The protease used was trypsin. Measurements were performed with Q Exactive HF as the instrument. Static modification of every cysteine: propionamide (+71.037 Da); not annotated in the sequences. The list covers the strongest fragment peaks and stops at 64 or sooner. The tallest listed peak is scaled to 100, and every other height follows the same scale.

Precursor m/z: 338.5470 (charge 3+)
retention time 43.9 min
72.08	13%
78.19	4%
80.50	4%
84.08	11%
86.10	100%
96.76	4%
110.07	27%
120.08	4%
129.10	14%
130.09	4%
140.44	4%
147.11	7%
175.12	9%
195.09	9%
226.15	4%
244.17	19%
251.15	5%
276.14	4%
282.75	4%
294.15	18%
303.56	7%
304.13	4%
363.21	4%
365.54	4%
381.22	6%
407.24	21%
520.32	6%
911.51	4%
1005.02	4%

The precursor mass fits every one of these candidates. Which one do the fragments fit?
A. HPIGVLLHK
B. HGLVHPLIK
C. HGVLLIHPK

C, peptide HGVLLIHPK. Matching the b and y ions to the spectrum gives 1 for A, 3 for B and 7 for C.

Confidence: 99%
Fragment annotation: 86.10: imm L/I, 110.07: imm H, 407.24: b4, 244.17: y2, 294.15: b3, 129.10: y1-H2O, 72.08: imm V, 84.08: imm K-NH3, 195.09: b2, 147.11: y1, 381.22: y3, 520.32: b5, 251.15: int(IH), 363.21: y3-H2O, 226.15: y2-H2O, 276.14: b3-H2O, 130.09: y1-NH3